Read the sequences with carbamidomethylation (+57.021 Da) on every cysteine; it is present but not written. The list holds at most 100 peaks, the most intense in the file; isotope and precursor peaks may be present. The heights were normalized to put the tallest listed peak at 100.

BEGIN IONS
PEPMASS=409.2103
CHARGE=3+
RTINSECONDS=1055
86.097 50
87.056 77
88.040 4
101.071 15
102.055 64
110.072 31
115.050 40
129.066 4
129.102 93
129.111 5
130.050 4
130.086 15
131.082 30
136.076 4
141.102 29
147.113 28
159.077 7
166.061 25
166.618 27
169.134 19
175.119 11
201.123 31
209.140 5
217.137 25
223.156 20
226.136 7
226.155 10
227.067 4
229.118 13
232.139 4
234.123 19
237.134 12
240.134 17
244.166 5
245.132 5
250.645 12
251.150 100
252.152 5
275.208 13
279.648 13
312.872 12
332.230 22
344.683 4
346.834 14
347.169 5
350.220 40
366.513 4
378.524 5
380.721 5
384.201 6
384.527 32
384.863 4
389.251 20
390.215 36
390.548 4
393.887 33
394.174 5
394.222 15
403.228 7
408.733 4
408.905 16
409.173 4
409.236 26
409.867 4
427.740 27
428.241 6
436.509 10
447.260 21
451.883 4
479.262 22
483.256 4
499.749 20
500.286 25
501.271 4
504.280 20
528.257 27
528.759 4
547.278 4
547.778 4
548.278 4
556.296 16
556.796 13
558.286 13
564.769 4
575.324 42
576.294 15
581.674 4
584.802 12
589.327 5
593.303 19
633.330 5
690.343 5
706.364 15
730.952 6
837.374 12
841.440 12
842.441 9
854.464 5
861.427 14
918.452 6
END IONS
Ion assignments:
| m/z | ion |
|---|---|
| 147.113 | y1 |
| 389.251 | y2 |
| 504.280 | y3 |
| 251.150 | b2 |
| 350.220 | b3 |
| 479.262 | b4 |
| 240.134 | b4^2 |
| 593.303 | b5 |
| 837.374 | b7 |
| 129.102 | y1-18 |
| 130.086 | y1-17 |
| 223.156 | a2 |
| 86.097 | Imm-L/I |
| 87.056 | Imm-N |
| 88.040 | Imm-D |
| 102.055 | Imm-E |
| 110.072 | Imm-H |
| 252.152 | b2 iso1 |
Possible identities:
1) LHVENEDK[GG]K: 99%
Modified residues: a diglycine remnant of ubiquitin on K8
Calculated mass: 1224.6099 Da
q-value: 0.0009
Protein: Coatomer subunit delta (Arcn1, Q5XJY5)
Taxon: Mus musculus
Neutral mass: 1224.609 Da

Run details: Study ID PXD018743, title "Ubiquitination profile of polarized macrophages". Source organism: Mus musculus. Recorded for this sample: material: macrophages; treatment: lipopolysaccharide; extract: K-ε-GG ubiquitin remnant peptide enrichment. The proteins were cleaved with trypsin. For these measurements the instrument was Q Exactive and fragmentation was done by HCD.